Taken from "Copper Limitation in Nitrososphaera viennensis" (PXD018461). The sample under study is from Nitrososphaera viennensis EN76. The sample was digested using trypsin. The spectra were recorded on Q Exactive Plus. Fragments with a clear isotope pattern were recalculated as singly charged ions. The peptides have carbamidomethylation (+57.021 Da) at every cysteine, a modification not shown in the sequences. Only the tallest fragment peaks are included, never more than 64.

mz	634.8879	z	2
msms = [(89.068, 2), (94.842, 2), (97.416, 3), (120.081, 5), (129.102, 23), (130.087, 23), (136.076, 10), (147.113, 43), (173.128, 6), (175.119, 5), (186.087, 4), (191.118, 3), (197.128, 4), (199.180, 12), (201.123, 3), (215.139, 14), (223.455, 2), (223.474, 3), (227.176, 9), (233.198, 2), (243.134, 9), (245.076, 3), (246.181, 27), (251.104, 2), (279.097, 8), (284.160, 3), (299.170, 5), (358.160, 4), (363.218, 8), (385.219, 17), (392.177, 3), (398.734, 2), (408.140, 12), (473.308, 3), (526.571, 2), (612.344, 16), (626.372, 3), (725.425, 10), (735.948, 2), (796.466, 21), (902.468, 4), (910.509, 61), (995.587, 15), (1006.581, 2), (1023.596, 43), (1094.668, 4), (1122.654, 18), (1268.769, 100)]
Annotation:
y1-H2O 129.10
y1-NH3 130.09
y1 147.11
int AN 186.09
y2 246.18
int IAN 299.17
b6²⁺ 363.22
b3 385.22
b7²⁺ 398.73
y4 473.31
b5 612.34
parent-NH3²⁺ 626.37
b6 725.43
b7 796.47
b8 910.51
b9 1023.60
y10-H2O 1094.67
b10 1122.65
parent 1268.77
Call: RIDQVIANLVK
Confidence: 99%
Modifications: none
Monoisotopic mass: 1267.7612 Da
Share of listed intensity explained: 74%
Backbone bonds with an ion: 7 of 10
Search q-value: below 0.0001
Measured neutral mass: 1267.761 Da